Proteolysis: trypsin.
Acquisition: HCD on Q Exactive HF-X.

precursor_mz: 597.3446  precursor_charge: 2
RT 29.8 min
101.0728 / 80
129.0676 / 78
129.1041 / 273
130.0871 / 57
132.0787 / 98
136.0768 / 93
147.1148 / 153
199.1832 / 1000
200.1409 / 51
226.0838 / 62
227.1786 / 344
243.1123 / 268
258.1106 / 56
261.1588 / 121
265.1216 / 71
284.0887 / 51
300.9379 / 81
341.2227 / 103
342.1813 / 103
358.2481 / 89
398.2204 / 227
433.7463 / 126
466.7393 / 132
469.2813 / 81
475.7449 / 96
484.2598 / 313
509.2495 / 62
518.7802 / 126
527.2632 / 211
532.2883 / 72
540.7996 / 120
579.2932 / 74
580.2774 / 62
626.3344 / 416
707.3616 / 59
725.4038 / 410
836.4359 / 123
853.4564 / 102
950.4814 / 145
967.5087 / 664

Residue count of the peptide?
A total of 10 residues.

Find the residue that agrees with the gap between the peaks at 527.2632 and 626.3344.
The two peaks differ by 99.0712; this matches valine (V), residue mass 99.0684.

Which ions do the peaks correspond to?
101.0728 = Q immonium, 129.1041 = y1-H2O, 130.0871 = y1-NH3, 147.1148 = y1, 199.1832 = a2, 227.1786 = b2, 243.1123 = int NQ, 261.1588 = y2, 341.2227 = b3, 342.1813 = int NQV, 398.2204 = y3, 469.2813 = b4, 475.7449 = y8-NH3²⁺, 484.2598 = y8²⁺, 509.2495 = y4-H2O, 527.2632 = y4, 532.2883 = y9-NH3²⁺, 540.7996 = y9²⁺, 626.3344 = y5, 725.4038 = y6, 836.4359 = y7-NH3, 853.4564 = y7, 950.4814 = y8-NH3, 967.5087 = y8

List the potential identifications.
LINQVVEHNK - confident

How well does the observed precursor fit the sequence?
The mass error is +15.3 ppm, as the calculated m/z is 597.3355.

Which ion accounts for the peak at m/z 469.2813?
It is b4 at m/z 469.2813: the first 4 residues (LINQ), charge 1+.

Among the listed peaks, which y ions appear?
y1, y2, y3, y4, y5, y6, y7, y8 and y9.